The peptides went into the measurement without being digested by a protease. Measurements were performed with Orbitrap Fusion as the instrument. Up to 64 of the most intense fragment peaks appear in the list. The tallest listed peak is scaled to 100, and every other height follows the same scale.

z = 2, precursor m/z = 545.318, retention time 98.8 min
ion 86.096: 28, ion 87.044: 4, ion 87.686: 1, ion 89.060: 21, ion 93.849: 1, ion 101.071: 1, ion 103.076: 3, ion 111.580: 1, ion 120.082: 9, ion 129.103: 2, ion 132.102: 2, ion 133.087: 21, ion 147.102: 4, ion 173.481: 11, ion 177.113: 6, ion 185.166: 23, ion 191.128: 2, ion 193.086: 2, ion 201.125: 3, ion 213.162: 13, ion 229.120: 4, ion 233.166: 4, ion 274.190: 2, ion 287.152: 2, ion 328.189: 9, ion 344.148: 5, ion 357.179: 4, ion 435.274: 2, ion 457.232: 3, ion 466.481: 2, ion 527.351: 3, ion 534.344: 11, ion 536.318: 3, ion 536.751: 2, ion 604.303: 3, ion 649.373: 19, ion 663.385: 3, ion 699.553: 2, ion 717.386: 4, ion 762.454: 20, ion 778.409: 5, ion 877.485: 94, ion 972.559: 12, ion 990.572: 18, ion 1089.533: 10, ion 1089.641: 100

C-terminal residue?
Valine, V.

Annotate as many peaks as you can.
{"y_2": 274.190, "y_4": 534.344, "y_5": 649.373, "y_6": 762.454, "y_7": 877.485, "y_8": 990.572, "b_2": 213.162, "b_3": 328.189, "b_8": 972.559, "a_2": 185.166, "prec-H2O++": 536.318, "prec": 1089.641, "LD-CO internal": 201.125, "LD internal": 229.120, "DLD internal": 344.148, "LDLD internal": 457.232, "immonium L/I": 86.096, "immonium F": 120.082}

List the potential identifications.
- VLDLDLFRV | 99%

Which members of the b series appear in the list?
b2, b3 and b8.